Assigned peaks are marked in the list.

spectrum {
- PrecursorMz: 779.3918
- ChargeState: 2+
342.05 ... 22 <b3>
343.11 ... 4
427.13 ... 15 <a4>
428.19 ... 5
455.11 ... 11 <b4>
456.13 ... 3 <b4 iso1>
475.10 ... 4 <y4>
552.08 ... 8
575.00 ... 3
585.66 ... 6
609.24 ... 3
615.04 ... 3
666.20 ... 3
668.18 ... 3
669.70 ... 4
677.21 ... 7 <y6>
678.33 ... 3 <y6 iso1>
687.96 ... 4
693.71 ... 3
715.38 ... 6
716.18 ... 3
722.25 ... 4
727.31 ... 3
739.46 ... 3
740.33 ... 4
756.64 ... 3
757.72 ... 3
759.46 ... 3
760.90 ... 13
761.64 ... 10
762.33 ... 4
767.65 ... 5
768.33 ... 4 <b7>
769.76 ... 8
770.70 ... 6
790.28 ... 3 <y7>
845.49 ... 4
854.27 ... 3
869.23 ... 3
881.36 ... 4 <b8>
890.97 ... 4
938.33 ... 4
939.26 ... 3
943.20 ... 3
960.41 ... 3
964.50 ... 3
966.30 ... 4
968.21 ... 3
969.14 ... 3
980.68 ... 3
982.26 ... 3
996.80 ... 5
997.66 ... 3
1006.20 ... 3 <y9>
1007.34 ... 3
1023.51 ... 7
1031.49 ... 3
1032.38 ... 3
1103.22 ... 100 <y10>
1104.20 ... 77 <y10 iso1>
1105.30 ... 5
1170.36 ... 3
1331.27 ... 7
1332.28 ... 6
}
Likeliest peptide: LLDIPDTLSDGENR 0.99
Chemical formula: C65H108N18O26
Calculated monoisotopic mass: 1556.7682 Da
Mass error: +0.5 ppm
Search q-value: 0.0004
Protein's organism: Ceratopteris richardii
Observed mass: 1556.769 Da
Order taken from the database: L1-D3, D6-T7, S9-D10, G11-R14

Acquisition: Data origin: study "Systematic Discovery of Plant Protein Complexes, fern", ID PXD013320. Organism: Ceratopteris richardii. Frozen fronds powdered, extracted in Tris/NaCl/NP40 buffer, fractionated by SEC (BioSep SEC-s4000), SP3 bead digestion with trypsin, C18 desalting, Orbitrap Fusion data-dependent CID, 75 min gradient. Sample details: run type: fraction series; material: frond extract; extract: native extract, size exclusion chromatography. The digesting enzyme was trypsin. Instrument used: Orbitrap Fusion. Fragments were measured at unit resolution, so match them within 0.5 m/z.